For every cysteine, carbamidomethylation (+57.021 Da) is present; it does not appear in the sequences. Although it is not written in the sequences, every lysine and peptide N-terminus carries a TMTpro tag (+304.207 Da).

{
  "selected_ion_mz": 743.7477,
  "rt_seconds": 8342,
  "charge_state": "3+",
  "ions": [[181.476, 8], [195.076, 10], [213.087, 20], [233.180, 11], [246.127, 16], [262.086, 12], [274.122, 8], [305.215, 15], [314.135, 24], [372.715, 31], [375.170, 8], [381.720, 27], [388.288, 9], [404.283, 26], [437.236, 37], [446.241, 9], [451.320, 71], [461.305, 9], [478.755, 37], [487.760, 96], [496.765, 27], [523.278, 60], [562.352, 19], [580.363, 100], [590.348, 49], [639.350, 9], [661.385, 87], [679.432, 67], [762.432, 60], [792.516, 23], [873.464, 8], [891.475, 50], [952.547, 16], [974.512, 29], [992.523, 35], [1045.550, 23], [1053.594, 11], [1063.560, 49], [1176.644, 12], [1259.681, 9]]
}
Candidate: VGEATETALTCLVEK
Conf.: very high, 99%
Precursor error: -0.3 ppm; Matched intensity: 66%; Bond coverage: 14 of 14; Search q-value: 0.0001; Observed mass: 2228.221 Da; Residues the ladder does not order: none
Matched peaks: 246.13 [internal-CL-CO]; 262.09 [internal-TC]; 274.12 [internal-CL]; 305.22 [cleaved tag]; 375.17 [internal-LTC]; 404.28 [b1]; 451.32 [y1]; 461.31 [b2]; 562.35 [a3]; 580.36 [y2]; 590.35 [b3]; 661.39 [b4]; 679.43 [y3]; 762.43 [b5]; 792.52 [y4]; 873.46 [b6-H2O]; 891.48 [b6]; 952.55 [y5]; 974.51 [b7-H2O]; 992.52 [b7]; 1045.55 [b8-H2O]; 1053.59 [y6]; 1063.56 [b8]; 1176.64 [b9]; 1259.68 [b10-H2O]

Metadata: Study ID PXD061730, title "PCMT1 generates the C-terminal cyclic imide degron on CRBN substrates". The study covers Homo sapiens and Mus musculus. Recorded for this sample: run type: fraction series; material: hippocampus; tmt channels: wild type and Crbn knockout mice (4 each); fraction: 7. Digestion was done with trypsin. The instrument was Orbitrap Eclipse, and the fragmentation method was HCD.